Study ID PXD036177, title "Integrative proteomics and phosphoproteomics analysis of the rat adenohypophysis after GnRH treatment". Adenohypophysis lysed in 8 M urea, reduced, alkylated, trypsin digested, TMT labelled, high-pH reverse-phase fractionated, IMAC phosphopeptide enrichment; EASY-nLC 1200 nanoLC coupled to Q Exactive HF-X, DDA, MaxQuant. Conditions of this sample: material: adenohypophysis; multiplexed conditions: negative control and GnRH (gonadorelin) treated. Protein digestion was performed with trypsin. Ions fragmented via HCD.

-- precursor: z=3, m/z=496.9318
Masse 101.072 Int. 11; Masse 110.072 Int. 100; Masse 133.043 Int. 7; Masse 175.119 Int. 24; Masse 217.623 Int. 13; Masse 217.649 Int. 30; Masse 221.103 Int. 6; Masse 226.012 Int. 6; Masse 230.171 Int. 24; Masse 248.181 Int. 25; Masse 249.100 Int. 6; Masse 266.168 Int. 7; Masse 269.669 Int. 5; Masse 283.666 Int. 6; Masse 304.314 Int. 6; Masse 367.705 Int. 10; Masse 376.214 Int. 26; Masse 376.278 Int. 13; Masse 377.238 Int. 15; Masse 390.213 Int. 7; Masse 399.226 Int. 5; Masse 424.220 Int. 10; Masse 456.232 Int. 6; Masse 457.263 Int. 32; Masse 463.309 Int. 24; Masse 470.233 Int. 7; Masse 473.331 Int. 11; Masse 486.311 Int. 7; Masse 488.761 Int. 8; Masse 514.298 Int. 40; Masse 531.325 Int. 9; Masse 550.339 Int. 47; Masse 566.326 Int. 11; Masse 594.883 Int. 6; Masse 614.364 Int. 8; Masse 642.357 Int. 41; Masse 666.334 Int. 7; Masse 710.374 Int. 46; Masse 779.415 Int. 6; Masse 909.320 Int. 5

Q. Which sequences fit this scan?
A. [+229.1629]-FHQHC[+57.0215]SSK[+229.1629]
Estimated confidence: near certain

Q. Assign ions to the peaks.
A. {"imm(Q)": 101.072, "imm(H)": 110.072, "imm(C(cam))": 133.043, "intact tag": 230.171, "y1": 376.278, "b1": 377.238, "b4 2+": 390.213, "y5 2+": 424.220, "y2": 463.309, "b5 2+": 470.233, "a2": 486.311, "b2": 514.298, "y3": 550.339, "a3": 614.364, "b3": 642.357, "y4": 710.374, "b4": 779.415}